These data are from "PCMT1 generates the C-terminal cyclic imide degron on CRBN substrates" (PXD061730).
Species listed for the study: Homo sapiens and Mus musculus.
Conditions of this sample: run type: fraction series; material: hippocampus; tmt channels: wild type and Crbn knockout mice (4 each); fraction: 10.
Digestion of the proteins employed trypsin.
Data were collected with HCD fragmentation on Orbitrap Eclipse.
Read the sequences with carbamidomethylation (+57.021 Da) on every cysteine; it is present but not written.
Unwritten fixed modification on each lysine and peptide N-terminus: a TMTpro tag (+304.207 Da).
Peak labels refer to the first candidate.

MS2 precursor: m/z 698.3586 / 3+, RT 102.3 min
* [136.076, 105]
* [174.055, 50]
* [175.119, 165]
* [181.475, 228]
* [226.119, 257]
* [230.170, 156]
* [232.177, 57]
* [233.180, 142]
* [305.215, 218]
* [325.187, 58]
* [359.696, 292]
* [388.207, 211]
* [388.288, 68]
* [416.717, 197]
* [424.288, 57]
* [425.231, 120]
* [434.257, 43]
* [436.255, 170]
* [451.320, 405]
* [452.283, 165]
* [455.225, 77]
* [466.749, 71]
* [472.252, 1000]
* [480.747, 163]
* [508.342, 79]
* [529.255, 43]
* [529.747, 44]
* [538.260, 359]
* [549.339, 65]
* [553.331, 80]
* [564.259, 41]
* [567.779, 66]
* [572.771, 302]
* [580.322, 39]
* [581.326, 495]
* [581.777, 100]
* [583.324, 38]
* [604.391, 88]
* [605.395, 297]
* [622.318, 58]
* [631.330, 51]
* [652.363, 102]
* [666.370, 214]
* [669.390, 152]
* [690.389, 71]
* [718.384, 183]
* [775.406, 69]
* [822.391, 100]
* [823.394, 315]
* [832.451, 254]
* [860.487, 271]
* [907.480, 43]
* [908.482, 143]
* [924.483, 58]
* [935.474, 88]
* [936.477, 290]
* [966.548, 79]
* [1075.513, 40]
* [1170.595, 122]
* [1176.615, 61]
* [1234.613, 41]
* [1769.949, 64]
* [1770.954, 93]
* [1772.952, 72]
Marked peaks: 451.320 -> y1, 669.390 -> y2, 832.451 -> y3, 452.283 -> b1, 581.326 -> b2, 718.384 -> b3, 359.696 -> b3^2, 775.406 -> b4, 388.207 -> b4^2, 416.717 -> b5^2, 480.747 -> b6^2, 1075.513 -> b7, 538.260 -> b7^2, 581.777 -> b8^2, 652.363 -> y2-NH3, 622.318 -> y7-H2O^2, 529.255 -> b7-H2O^2, 529.747 -> b7-NH3^2, 572.771 -> b8-H2O^2, 424.288 -> a1, 553.331 -> a2, 690.389 -> a3, 136.076 -> immonium Y, 305.215 -> whole tag
Rank 1: FEHGGQDSVYW[Dioxidation]K 90%
Elemental formula: C83[13C]14H139N19[15N]4O28; Precursor mass error: +1.4 ppm; Explained intensity: 43%; Backbone bonds with an ion: 11 of 11; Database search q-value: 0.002; Neutral mass: 2092.054 Da